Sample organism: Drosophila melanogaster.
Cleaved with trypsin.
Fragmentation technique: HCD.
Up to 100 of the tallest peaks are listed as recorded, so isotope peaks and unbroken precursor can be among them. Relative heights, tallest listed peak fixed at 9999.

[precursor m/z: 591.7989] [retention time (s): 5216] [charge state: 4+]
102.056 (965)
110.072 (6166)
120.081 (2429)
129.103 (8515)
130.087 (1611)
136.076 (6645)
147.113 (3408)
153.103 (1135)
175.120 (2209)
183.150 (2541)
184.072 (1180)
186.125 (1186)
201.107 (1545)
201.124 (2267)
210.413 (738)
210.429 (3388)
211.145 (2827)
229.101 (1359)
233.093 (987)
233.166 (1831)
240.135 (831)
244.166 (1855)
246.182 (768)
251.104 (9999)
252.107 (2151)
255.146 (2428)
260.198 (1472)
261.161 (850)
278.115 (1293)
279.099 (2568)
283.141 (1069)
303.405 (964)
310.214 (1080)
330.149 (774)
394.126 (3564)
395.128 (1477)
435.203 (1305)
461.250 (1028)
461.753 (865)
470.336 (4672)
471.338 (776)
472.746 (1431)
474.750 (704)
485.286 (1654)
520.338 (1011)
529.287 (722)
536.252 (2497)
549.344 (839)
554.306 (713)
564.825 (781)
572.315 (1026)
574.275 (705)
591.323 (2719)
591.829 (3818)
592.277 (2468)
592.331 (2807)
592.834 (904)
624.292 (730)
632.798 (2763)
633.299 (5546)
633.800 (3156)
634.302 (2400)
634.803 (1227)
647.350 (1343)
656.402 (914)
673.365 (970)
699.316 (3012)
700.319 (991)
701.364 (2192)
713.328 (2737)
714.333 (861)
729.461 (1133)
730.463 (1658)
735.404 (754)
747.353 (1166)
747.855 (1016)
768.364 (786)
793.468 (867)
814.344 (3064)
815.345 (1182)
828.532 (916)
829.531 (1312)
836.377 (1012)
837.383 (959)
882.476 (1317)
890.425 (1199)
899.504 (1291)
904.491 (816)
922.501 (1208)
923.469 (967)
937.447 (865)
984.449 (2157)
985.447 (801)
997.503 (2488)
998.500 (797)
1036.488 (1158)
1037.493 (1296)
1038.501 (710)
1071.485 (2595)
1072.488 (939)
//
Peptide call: RISGASEKDIVHSGLDYTMER
Conf.: almost certain
Calculated monoisotopic mass: 2363.1540 Da
Cleavages seen: 13 of 20
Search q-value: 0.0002
Source protein: Glutamate dehydrogenase, mitochondrial (Gdh, P54385)
Measured neutral mass: 2363.166 Da
Residues the ladder does not order: R1-A5, V11-H12, G14-L15, M19-E20
Assignments: E immonium 102.056, H immonium 110.072, Y immonium 136.076, y1 175.120, y3 435.203, b9^2 472.746, b5 485.286, b10^2 529.287, y4 536.252, b6-H2O 554.306, b6 572.315, b12^2 647.350, a7 673.365, y5 699.316, y5 isotope 700.319, b7 701.364, y13^2 768.364, y6 814.344, y6 isotope 815.345, y8 984.449, y8 isotope 985.447, y9 1071.485, y9 isotope 1072.488